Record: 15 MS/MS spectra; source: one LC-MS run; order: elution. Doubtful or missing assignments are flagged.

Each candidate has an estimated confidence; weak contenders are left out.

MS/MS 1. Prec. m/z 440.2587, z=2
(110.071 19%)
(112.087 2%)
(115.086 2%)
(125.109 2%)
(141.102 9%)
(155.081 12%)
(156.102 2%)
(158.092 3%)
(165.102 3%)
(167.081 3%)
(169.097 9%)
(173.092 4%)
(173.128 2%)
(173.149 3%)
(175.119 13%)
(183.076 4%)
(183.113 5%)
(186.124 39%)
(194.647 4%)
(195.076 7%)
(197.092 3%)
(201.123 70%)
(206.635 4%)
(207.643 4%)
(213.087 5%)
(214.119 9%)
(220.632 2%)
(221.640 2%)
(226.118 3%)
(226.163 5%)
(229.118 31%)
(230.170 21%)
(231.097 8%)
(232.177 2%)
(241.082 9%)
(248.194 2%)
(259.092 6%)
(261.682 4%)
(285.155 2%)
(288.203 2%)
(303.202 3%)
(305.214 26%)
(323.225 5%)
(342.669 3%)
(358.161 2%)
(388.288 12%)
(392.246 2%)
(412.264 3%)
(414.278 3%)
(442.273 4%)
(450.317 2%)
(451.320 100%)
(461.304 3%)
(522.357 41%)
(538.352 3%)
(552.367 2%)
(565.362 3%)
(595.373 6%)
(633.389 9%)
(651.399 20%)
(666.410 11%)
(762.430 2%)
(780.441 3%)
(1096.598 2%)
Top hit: no peptide assigned

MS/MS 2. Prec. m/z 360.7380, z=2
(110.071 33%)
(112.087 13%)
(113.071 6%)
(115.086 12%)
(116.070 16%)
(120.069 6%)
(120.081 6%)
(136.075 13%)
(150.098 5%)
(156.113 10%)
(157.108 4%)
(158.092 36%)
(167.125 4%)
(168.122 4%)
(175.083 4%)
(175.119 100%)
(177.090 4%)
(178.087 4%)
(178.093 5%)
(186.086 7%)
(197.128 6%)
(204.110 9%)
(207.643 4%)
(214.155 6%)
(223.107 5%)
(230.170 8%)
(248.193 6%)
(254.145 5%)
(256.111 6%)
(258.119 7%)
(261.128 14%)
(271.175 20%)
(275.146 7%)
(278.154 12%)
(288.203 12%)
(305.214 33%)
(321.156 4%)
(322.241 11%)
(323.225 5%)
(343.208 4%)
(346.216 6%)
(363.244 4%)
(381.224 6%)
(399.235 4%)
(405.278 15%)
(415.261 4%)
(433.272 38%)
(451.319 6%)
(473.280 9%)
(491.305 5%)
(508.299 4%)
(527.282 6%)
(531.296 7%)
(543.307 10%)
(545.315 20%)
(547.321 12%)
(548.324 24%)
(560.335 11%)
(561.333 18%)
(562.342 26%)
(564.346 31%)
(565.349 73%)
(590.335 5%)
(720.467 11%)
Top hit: unknown

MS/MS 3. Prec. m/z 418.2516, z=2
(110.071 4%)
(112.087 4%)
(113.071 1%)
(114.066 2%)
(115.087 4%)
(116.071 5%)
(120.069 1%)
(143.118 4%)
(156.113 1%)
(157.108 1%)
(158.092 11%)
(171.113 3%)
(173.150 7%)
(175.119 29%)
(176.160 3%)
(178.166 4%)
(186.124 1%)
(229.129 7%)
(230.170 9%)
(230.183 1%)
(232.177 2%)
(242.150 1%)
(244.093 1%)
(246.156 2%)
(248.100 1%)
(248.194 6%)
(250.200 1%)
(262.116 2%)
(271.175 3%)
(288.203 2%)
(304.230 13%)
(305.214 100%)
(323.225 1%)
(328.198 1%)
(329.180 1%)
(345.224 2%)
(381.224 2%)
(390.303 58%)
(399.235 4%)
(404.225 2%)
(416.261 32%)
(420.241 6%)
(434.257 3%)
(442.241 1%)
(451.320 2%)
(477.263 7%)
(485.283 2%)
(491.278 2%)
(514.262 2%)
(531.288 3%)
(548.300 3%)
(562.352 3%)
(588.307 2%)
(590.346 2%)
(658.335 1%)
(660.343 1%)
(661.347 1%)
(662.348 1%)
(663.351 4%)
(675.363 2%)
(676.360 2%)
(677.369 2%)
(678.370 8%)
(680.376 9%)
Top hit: not identified

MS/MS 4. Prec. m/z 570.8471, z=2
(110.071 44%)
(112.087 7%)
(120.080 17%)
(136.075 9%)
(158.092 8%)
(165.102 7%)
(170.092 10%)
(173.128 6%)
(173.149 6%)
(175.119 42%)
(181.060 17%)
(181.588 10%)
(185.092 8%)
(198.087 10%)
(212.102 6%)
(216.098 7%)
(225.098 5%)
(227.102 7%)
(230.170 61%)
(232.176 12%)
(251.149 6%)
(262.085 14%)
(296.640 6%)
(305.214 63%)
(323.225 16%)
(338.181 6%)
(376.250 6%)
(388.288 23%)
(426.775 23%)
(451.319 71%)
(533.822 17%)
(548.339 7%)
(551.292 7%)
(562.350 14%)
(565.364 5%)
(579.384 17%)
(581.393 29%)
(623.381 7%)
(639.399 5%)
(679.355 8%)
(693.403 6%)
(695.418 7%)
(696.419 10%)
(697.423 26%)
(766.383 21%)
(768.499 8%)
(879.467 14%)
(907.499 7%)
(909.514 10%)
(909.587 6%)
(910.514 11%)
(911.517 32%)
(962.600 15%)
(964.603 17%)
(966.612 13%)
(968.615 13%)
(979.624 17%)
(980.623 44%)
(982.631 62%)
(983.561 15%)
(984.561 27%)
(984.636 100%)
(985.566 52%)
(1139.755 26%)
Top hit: not identified

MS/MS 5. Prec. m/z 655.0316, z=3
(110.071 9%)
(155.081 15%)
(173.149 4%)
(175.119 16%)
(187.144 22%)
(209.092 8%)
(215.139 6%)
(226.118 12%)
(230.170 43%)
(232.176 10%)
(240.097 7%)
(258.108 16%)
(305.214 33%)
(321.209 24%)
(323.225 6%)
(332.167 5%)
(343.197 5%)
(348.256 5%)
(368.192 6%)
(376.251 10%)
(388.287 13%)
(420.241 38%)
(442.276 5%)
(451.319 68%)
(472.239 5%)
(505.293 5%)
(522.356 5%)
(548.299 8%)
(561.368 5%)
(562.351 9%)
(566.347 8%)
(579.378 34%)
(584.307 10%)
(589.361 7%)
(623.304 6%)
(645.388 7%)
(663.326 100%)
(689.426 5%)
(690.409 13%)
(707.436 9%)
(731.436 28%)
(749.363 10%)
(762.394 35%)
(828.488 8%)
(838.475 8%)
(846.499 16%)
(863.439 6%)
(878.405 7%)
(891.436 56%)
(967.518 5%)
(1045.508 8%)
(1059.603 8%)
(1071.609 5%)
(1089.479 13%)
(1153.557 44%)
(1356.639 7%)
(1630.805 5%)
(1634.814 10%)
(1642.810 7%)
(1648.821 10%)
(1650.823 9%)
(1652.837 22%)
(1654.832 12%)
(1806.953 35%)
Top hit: [TMTpro]-AEEDESK[TMTpro]DK[TMTpro] [fairly confident, 90%]
Backbone bonds with an ion: 6 of 8; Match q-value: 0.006; Protein: Zinc finger and SCAN domain-containing protein 21 (Zscan21, Q07231); Protein positions: 66-74; Order not fixed by the main ion series: E3-D4, S6-K7
Annotated peaks: 451.319 (y1), 566.347 (y2), 376.251 (b1), 505.293 (b2), 749.363 (b4), 878.405 (b5), 348.256 (a1), 305.214 (tag ion)

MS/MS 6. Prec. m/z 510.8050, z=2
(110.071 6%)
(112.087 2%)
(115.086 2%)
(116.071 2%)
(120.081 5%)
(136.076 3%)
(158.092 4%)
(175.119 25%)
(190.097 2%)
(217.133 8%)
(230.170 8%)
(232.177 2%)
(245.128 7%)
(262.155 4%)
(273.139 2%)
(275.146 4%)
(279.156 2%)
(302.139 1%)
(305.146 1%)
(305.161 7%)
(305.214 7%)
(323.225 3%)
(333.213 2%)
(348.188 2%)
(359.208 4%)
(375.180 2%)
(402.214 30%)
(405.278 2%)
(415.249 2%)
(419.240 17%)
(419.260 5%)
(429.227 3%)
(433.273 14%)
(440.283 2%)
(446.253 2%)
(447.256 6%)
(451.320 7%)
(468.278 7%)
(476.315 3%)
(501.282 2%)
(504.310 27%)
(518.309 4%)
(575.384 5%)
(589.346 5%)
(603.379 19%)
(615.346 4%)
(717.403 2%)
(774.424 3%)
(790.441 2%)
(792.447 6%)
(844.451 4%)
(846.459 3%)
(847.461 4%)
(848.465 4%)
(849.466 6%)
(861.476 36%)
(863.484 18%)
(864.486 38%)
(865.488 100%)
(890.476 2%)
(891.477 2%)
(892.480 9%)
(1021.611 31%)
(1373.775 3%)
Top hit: none found

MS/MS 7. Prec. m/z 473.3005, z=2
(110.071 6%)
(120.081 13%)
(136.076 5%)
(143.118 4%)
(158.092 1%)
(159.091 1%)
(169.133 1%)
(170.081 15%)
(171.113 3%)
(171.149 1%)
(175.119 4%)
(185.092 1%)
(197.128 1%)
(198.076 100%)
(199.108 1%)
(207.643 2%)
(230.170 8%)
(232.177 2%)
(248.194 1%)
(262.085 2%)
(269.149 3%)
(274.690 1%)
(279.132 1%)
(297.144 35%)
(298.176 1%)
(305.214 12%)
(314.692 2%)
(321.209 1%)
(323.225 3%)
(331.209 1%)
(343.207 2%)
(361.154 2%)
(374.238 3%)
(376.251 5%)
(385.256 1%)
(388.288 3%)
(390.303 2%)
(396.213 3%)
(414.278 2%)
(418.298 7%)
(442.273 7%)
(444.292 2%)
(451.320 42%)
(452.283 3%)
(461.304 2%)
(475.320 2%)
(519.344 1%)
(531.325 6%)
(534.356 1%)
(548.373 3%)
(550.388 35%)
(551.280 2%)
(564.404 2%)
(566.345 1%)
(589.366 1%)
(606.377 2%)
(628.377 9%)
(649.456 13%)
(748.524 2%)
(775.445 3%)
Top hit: no reliable match

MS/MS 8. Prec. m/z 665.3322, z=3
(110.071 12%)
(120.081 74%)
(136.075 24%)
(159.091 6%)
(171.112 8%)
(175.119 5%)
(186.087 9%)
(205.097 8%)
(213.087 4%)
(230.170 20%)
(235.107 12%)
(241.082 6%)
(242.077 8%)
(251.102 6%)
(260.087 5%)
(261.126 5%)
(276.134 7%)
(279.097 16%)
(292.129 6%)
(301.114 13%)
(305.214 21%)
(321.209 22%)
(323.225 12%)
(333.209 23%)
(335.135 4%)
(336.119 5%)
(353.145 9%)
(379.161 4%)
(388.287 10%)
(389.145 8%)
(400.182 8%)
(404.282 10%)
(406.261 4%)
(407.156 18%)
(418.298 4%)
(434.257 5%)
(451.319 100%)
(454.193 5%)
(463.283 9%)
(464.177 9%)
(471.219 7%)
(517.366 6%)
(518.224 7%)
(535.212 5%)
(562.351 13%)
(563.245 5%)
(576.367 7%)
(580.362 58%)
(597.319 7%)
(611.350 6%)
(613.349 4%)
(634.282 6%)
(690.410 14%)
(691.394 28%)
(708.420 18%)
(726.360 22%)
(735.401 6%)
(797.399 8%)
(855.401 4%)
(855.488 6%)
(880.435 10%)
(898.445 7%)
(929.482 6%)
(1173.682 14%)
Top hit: no reliable match

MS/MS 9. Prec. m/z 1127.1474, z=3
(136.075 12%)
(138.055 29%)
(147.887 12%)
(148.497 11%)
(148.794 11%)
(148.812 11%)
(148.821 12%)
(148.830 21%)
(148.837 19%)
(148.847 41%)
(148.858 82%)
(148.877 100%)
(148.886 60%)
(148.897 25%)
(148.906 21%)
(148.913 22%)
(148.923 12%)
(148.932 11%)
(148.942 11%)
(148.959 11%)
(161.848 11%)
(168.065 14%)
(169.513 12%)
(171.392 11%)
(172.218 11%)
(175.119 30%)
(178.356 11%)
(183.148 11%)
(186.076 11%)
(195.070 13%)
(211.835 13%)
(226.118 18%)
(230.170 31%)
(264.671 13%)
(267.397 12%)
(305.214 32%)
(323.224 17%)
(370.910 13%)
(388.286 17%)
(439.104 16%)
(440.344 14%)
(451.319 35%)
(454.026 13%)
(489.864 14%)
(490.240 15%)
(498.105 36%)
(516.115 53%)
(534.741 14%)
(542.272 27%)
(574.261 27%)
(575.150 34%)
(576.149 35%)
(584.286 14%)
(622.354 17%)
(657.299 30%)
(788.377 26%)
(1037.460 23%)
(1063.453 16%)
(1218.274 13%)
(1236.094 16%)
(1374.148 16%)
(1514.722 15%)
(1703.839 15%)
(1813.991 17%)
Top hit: no confident match

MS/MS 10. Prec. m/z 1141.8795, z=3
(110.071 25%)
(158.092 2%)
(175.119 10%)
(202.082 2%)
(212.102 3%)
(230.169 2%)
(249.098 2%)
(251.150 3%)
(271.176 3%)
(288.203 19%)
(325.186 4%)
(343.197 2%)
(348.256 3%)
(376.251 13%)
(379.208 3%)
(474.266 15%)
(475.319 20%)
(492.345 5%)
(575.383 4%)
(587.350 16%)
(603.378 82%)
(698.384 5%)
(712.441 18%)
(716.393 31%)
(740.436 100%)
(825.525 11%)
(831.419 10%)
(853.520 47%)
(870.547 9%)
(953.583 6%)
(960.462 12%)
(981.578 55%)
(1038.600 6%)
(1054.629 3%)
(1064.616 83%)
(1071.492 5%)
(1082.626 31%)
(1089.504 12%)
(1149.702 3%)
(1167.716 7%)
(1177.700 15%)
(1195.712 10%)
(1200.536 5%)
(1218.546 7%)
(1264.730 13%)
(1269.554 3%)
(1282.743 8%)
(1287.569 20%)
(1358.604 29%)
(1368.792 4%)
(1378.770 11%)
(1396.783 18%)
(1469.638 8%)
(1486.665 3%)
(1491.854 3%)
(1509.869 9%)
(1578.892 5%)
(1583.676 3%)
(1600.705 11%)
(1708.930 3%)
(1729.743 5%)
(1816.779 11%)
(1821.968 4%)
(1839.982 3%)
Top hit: unassigned

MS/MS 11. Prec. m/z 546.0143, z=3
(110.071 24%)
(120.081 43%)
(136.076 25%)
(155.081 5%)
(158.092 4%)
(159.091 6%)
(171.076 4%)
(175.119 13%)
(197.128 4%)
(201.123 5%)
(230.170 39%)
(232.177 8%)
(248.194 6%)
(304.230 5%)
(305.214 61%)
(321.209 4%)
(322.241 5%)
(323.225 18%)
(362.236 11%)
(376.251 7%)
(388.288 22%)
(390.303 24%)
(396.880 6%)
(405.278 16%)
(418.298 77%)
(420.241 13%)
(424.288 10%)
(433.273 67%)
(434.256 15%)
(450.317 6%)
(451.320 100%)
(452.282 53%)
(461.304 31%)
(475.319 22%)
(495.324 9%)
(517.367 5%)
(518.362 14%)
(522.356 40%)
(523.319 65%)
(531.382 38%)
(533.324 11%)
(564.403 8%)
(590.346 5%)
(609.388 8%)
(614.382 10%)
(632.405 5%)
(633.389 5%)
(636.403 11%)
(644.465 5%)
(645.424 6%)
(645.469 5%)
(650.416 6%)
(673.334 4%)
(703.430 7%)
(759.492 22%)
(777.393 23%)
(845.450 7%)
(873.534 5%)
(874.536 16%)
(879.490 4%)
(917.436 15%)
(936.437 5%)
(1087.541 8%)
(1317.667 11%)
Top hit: [TMTpro]-IILDNLQAK[TMTpro] [confident, 98%]
Backbone bonds with an ion: 8 of 8; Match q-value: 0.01; Protein: von Willebrand factor A domain-containing protein 8 (Vwa8, Q8CC88); Protein positions: 1656-1664; Order not fixed by the main ion series: none
Annotated peaks: 451.320 (y1), 522.356 (y2), 650.416 (y3), 418.298 (b1), 531.382 (b2), 644.465 (b3), 759.492 (b4), 873.534 (b5), 632.405 (y3-18), 633.389 (y3-17), 390.303 (a1), 305.214 (tag ion)

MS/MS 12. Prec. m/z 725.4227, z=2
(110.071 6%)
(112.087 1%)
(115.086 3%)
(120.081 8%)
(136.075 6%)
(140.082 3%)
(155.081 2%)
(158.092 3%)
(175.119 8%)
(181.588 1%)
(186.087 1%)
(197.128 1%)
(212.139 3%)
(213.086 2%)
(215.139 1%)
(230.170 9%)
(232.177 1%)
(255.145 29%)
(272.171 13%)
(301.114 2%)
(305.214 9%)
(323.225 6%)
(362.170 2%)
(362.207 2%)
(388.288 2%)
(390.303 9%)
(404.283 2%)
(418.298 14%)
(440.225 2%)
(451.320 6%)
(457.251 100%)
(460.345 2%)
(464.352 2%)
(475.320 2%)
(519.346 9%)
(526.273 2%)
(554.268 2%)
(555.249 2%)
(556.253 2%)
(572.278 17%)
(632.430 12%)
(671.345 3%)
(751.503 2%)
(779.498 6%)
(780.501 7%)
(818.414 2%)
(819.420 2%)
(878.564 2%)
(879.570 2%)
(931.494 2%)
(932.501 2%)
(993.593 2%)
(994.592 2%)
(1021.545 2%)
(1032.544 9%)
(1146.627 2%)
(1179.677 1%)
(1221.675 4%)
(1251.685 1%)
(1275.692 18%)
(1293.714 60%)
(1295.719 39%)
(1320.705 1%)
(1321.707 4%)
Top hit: no peptide assigned

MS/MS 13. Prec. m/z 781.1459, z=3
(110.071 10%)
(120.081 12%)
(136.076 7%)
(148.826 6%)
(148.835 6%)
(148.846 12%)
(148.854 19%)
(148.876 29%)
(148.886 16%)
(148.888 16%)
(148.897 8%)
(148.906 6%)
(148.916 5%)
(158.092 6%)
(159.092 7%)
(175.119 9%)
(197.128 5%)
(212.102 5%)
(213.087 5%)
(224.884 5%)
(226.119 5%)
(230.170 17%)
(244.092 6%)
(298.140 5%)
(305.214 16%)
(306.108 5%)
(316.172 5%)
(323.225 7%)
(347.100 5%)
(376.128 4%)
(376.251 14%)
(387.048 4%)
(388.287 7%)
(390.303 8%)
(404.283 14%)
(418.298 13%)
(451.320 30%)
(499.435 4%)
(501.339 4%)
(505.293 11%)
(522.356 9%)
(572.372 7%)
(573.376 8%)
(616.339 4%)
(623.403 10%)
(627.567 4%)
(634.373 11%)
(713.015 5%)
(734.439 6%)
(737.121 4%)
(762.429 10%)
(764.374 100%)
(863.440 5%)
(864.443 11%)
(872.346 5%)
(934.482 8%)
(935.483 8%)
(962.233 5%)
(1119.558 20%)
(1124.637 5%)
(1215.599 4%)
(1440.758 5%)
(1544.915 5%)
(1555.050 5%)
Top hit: no confident match

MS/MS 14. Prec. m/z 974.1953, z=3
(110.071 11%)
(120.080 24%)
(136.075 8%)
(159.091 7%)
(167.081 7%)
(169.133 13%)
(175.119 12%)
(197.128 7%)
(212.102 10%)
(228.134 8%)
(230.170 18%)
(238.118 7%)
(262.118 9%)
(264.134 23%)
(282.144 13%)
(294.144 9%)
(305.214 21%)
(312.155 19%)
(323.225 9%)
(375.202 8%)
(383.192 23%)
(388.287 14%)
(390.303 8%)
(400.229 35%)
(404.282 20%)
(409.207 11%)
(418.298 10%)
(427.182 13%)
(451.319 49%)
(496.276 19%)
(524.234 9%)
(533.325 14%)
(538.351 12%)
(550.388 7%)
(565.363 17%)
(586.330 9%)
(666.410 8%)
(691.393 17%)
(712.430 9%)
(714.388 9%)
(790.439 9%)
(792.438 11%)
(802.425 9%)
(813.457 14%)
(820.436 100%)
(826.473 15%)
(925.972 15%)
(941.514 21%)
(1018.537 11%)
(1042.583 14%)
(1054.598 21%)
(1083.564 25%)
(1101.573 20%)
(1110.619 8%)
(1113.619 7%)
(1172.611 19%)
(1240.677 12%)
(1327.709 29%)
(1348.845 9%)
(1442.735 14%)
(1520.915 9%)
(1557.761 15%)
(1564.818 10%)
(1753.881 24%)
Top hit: no peptide assigned

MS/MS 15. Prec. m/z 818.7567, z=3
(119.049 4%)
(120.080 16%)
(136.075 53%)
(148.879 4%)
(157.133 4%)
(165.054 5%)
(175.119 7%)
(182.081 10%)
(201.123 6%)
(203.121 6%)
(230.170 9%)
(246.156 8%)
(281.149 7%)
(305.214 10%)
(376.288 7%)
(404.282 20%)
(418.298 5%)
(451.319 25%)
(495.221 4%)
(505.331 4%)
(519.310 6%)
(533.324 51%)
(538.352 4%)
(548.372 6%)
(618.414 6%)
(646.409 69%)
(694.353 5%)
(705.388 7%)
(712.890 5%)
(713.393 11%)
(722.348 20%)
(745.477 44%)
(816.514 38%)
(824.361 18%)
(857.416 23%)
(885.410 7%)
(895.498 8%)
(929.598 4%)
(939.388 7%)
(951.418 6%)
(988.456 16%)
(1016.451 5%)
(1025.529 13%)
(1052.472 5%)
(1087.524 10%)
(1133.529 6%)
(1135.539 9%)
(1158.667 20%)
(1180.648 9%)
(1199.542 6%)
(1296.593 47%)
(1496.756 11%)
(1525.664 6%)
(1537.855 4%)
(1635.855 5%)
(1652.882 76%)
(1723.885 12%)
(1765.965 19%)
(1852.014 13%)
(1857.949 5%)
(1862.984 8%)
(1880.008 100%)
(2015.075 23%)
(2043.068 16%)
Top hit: no peptide assigned

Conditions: The sample was taken from Mus musculus. Experimental condition: material: chondrocytes; extract: total protein (unenriched); fraction: 05. The digestion used trypsin. Instrument: Orbitrap Fusion Lumos.